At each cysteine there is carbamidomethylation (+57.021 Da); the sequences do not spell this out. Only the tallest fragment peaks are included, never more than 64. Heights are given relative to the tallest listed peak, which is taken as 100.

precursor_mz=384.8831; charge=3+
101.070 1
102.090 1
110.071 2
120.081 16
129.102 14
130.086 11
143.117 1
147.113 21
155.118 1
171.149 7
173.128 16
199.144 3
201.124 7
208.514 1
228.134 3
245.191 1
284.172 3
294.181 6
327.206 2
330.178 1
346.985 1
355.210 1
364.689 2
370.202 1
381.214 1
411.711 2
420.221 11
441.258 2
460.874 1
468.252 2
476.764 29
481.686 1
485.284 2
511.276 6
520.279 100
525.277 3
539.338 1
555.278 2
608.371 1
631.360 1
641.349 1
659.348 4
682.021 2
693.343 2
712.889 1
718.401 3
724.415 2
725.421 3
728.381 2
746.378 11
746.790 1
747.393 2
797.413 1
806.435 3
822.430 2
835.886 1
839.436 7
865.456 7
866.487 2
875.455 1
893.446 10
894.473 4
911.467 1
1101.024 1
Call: LSLQRSSSFK (near certain)
Modifications: none | Calculated monoisotopic mass: 1151.6299 Da | Error: -2.1 ppm | Source protein: SAM and SH3 domain-containing protein 3 (SASH3, O75995) | Position in protein: 20-29 | Precursor neutral mass: 1151.627 Da | Order taken from the database: Q4-R5
Fragment assignments: 520.279 = y9^2, 476.764 = y8^2, 147.113 = y1, 120.081 = imm(F), 173.128 = a2, 129.102 = y1-H2O, 130.086 = y1-NH3, 420.221 = y7^2, 201.124 = b2, 839.436 = y7, 511.276 = y9-H2O^2, 294.181 = y2, 411.711 = y7-NH3^2, 485.284 = internal SLQR, 555.278 = y5, 381.214 = y3, 101.070 = imm(Q)

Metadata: Organism(s): Homo sapiens. Digestion was done with trypsin. The peptide ions were fragmented by HCD.